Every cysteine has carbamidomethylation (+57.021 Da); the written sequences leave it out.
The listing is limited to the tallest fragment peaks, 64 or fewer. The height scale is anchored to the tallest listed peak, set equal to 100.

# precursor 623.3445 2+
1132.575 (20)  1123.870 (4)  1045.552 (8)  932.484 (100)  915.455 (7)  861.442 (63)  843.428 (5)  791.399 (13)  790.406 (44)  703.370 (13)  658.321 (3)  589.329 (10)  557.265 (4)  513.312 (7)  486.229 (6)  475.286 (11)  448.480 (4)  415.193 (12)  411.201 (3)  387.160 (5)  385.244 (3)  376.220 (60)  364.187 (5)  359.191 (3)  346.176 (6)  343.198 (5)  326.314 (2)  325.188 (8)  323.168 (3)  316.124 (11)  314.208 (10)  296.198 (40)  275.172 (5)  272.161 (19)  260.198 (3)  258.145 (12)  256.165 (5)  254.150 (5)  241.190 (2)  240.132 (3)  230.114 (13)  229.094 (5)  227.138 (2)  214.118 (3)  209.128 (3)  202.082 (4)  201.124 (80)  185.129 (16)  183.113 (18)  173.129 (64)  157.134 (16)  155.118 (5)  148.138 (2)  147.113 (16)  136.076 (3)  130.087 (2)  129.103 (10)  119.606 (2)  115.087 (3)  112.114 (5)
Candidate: ISIAASNNVTQK - 0.99
Theoretical neutral mass: 1244.6725 Da
Precursor error: +1.6 ppm
Matched intensity: 85%
Backbone bonds with an ion: 10 of 11
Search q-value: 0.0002
Source protein: Methyl-accepting chemotaxis protein (TPE_1408, S5ZZV9)
Residues the ladder does not order: I1-S2
Assigned peaks: y9 932.484, b2 201.124, a2 173.129, y8 861.442, y3 376.220, y7 790.406, b3-H2O 296.198, int(SIA) 272.161, b2-H2O 183.113, y1 147.113, int(IA-CO) 157.134, int(IA) 185.129, int(TQ) 230.114, y6 703.370, int(SNNV) 415.193, y2-NH3 258.145, y4 475.286, int(SNN) 316.124, y1-H2O 129.103, b3 314.208, y5 589.329, y10 1045.552, y9-NH3 915.455, int(NN) 229.094, y8-H2O 843.428, y2 275.172, int(SIAA) 343.198, int(SIA-H2O) 254.150, int(ASNN) 387.160, int(IAA) 256.165, int(SN) 202.082, y3-NH3 359.191, int(NV) 214.118, b4 385.244, y1-NH3 130.087

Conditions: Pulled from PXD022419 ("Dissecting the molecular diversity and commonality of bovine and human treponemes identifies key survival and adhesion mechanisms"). The proteins were cleaved with trypsin. The spectra were recorded on Q Exactive.